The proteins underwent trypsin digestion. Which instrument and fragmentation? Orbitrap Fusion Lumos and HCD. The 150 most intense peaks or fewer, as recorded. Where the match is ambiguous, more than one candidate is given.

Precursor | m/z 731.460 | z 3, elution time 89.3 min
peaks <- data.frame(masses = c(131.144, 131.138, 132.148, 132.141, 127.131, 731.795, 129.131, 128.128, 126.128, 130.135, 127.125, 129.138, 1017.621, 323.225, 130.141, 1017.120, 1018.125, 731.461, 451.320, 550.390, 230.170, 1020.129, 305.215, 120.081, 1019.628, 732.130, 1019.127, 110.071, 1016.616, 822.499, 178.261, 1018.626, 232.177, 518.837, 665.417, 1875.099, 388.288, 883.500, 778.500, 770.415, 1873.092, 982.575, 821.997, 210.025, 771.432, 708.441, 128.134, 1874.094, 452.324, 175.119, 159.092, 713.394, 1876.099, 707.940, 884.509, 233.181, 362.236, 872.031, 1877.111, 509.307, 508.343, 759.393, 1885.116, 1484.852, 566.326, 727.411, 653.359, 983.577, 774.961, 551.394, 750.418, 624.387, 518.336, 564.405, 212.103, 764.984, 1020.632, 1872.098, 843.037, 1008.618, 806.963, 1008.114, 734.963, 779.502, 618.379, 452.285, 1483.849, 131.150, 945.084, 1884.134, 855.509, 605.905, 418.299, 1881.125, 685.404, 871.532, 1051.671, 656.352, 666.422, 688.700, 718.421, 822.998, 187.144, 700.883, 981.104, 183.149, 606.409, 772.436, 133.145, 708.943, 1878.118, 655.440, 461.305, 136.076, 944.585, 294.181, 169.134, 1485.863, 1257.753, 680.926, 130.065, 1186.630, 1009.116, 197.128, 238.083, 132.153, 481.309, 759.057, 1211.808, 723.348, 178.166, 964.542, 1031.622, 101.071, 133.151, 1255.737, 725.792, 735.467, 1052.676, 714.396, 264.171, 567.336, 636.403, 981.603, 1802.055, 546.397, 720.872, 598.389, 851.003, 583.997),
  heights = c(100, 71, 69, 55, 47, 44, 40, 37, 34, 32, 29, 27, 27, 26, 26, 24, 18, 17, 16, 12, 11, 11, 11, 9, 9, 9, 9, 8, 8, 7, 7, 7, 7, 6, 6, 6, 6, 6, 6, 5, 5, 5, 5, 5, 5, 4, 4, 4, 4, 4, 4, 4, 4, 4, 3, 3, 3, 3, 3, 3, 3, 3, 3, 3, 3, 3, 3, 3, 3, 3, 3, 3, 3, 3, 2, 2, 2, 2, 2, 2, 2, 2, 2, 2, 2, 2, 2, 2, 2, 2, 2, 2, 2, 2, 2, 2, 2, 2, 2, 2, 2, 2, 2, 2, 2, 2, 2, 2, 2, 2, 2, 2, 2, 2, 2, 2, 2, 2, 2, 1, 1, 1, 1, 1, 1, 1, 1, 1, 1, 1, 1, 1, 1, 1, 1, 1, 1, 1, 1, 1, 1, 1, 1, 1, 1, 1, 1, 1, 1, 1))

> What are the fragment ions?
- imm. F, 120.081
- reporter, 126.128
- reporter, 127.125
- reporter, 127.131
- reporter, 128.128
- reporter, 128.134
- reporter, 129.131
- reporter, 129.138
- reporter, 130.135
- reporter, 130.141
- reporter, 131.138
- reporter, 131.144
- reporter, 131.150
- reporter, 132.141
- reporter, 132.148
- reporter, 132.153
- reporter, 133.145
- reporter, 133.151
- cleaved tag, 305.215
- b(1), 362.236
- y(1), 451.320
- y(1) 13C, 452.324
- a(2), 481.309
- b(2), 509.307
- y(2), 550.390
- y(2) 13C, 551.394
- b(3), 566.326
- y(5)++, 605.905
- y(5)++ 13C, 606.409
- y(6)++, 655.440
- y(3), 665.417
- y(3) 13C, 666.422
- a(4), 685.404
- b(8)++, 707.940
- b(8)++ 13C, 708.441
- b(8)++ 13C2, 708.943
- b(4), 713.394
- b(4) 13C, 714.396
- precursor+++, 731.461
- precursor+++ 13C, 731.795
- precursor+++ 13C2, 732.130
- b(5), 770.415
- y(4), 778.500
- y(4) 13C, 779.502
- b(10)++, 821.997
- b(10)++ 13C, 822.499
- b(10)++ 13C2, 822.998
- a(6), 855.509
- b(11)++, 871.532
- b(11)++ 13C, 872.031
- b(6), 883.500
- b(6) 13C, 884.509
- b(7), 982.575
- b(7) 13C, 983.577

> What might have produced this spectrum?
(tmtpro)-GFGFGLVK(tmtpro)LDVK(tmtpro) (secure)